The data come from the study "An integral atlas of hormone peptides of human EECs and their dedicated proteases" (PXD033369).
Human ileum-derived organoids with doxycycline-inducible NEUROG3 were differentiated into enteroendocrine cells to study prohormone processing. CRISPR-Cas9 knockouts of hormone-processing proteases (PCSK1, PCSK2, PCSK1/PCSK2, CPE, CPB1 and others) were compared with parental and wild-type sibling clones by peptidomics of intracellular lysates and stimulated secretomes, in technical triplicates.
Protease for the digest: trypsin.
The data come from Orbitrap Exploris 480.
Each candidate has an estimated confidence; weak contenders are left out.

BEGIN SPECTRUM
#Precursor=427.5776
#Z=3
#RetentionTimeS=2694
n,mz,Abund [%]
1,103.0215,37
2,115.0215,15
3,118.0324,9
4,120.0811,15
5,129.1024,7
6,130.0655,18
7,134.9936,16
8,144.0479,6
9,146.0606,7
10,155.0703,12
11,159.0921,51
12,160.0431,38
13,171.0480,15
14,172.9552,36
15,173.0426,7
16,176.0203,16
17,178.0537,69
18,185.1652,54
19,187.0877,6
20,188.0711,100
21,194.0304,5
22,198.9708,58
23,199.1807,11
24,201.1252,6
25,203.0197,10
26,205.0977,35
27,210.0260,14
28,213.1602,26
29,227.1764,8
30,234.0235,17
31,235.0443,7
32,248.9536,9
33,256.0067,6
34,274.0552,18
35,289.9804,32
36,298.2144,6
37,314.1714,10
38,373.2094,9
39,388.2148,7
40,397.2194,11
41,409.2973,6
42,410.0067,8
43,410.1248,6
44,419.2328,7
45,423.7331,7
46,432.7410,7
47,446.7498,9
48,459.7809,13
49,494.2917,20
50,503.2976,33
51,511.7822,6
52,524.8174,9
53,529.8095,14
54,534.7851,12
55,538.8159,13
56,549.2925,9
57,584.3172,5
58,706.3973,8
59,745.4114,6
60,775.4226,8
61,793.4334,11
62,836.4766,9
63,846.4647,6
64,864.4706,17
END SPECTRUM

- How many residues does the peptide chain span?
  Residues: 11.

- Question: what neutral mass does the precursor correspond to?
  With 1.00728 as the proton mass, (m/z − 1.00728) × 3 = 1279.711 Da.

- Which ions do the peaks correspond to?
  205.0977 (y1 +W); 534.7851 (y9^2); 584.3172 (y10^2 +V); 213.1602 (b2 +LV); 459.7809 (b8^2); 503.2976 (b9^2 +S); 538.8159 (b10^2 +A); 187.0877 (y1-H2O); 494.2917 (b9-H2O^2); 529.8095 (b10-H2O^2); 185.1652 (a2); 159.0921 (imm(W))

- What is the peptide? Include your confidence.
  LVLIRHGESAW
Probability correct: 99%
Other possibilities: nothing close

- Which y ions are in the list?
  y1, y9 and y10.

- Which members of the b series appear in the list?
  b2, b8, b9 and b10.